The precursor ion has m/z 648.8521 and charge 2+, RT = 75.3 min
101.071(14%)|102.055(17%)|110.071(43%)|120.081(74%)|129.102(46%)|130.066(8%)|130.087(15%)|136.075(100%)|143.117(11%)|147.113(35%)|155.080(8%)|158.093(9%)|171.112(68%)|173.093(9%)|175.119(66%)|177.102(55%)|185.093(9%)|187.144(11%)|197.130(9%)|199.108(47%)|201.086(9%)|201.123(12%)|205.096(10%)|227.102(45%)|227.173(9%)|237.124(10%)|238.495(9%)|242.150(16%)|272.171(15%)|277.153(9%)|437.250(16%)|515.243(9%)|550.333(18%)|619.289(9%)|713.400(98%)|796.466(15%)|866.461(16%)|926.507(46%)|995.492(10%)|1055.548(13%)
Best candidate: LGAENVYIVYR - secure
PTMs: none
Precursor error: +1.7 ppm
Bond coverage: 7 of 10
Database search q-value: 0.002
Measured neutral mass: 1295.690 Da
Fragment matches: y1 175.119 | y3 437.250 | y4 550.333 | y5 713.400 | y7 926.507 | y8 1055.548 | b2 171.112 | b3 242.150 | y1-NH3 158.093 | a2 143.117 | int AE-CO 173.093 | int AE 201.086 | int YI 277.153 | imm(E) 102.055 | imm(Y) 136.075

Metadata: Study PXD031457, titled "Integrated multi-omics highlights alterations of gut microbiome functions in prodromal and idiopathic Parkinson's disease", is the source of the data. The sample: organism: human gut metagenome; material: feces. The digestion used trypsin. Note that the instrument was Q Exactive HF.